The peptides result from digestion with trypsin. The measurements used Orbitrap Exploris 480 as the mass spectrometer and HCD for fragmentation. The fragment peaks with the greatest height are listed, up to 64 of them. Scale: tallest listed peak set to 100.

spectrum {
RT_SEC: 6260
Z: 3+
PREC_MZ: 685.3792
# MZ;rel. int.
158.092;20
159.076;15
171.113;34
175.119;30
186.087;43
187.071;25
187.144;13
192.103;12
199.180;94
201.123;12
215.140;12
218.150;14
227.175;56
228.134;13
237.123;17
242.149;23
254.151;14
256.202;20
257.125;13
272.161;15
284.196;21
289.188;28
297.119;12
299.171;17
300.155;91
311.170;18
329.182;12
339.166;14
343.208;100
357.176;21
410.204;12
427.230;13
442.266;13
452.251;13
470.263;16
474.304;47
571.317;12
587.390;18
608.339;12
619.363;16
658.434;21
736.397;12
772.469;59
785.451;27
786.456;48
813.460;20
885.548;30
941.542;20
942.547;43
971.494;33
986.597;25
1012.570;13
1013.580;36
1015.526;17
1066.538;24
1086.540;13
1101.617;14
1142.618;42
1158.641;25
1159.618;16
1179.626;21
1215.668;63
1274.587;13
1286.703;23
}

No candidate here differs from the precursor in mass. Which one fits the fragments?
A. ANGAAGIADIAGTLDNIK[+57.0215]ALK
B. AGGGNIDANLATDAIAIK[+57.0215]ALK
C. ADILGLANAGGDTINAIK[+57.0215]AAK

Answer: C
Number of matched b and y ions: 1 for A, 1 for B and 17 for C.

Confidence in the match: 90%
Assignments: 218.150 y2, 289.188 y3, 474.304 y4, 587.390 y5, 658.434 y6, 772.469 y7, 885.548 y8, 986.597 y9, 1101.617 y10, 1158.641 y11, 1215.668 y12, 608.339 y12++, 1286.703 y13, 736.397 y15++, 187.071 b2, 300.155 b3, 470.263 b5, 201.123 y2-NH3, 571.317 y11-NH3++, 452.251 b5-H2O, 159.076 a2, 272.161 a3, 442.266 a5, 186.087 AGG internal, 242.149 GLA internal, 257.125 ANA internal, 284.196 ILG internal, 299.171 LAN internal, 311.170 TIN-H2O internal, 329.182 TIN internal